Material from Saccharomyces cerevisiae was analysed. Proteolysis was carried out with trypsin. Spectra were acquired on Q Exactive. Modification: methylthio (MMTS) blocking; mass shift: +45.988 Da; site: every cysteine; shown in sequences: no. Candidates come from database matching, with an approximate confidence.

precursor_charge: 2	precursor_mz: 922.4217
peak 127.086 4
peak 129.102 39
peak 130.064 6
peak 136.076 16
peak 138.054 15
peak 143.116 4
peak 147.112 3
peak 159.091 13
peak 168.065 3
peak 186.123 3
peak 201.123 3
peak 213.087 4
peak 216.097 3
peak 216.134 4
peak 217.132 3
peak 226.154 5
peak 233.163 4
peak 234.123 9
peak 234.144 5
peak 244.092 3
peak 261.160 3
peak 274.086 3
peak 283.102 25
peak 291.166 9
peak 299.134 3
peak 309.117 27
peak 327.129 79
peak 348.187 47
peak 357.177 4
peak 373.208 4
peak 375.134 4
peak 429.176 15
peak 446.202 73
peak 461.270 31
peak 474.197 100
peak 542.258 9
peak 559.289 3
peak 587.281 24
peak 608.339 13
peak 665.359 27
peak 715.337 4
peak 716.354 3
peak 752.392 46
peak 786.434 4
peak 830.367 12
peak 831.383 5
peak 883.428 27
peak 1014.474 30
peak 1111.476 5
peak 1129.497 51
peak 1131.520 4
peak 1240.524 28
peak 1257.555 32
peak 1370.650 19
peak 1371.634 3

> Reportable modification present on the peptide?
Yes, cyclisation to pyroglutamate on the N-terminus.

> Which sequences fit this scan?
[Gln->pyro-Glu]-QTNFLQDMMSGFLGGSK
Reliability: 99%
Other possibilities: none

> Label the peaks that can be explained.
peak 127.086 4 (unassigned)
peak 129.102 39 (y1-H2O)
peak 130.064 6 (unassigned)
peak 136.076 16 (unassigned)
peak 138.054 15 (unassigned)
peak 143.116 4 (unassigned)
peak 147.112 3 (y1)
peak 159.091 13 (unassigned)
peak 168.065 3 (unassigned)
peak 186.123 3 (unassigned)
peak 201.123 3 (unassigned)
peak 213.087 4 (b2)
peak 216.097 3 (internal-TN)
peak 216.134 4 (y2-H2O)
peak 217.132 3 (unassigned)
peak 226.154 5 (unassigned)
peak 233.163 4 (internal-FL-CO)
peak 234.123 9 (unassigned)
peak 234.144 5 (y2)
peak 244.092 3 (internal-QD)
peak 261.160 3 (internal-FL)
peak 274.086 3 (unassigned)
peak 283.102 25 (unassigned)
peak 291.166 9 (y3)
peak 299.134 3 (a3)
peak 309.117 27 (b3-H2O)
peak 327.129 79 (b3)
peak 348.187 47 (y4)
peak 357.177 4 (internal-LQD)
peak 373.208 4 (unassigned)
peak 375.134 4 (internal-QDM)
peak 429.176 15 (unassigned)
peak 446.202 73 (a4)
peak 461.270 31 (y5)
peak 474.197 100 (b4)
peak 542.258 9 (unassigned)
peak 559.289 3 (a5)
peak 587.281 24 (b5)
peak 608.339 13 (y6)
peak 665.359 27 (y7)
peak 715.337 4 (b6)
peak 716.354 3 (unassigned)
peak 752.392 46 (y8)
peak 786.434 4 (unassigned)
peak 830.367 12 (b7)
peak 831.383 5 (unassigned)
peak 883.428 27 (y9)
peak 1014.474 30 (y10)
peak 1111.476 5 (unassigned)
peak 1129.497 51 (y11)
peak 1131.520 4 (unassigned)
peak 1240.524 28 (y12-NH3)
peak 1257.555 32 (y12)
peak 1370.650 19 (y13)
peak 1371.634 3 (unassigned)

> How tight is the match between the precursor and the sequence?
Theoretical m/z 922.4213; mass error +0.4 ppm.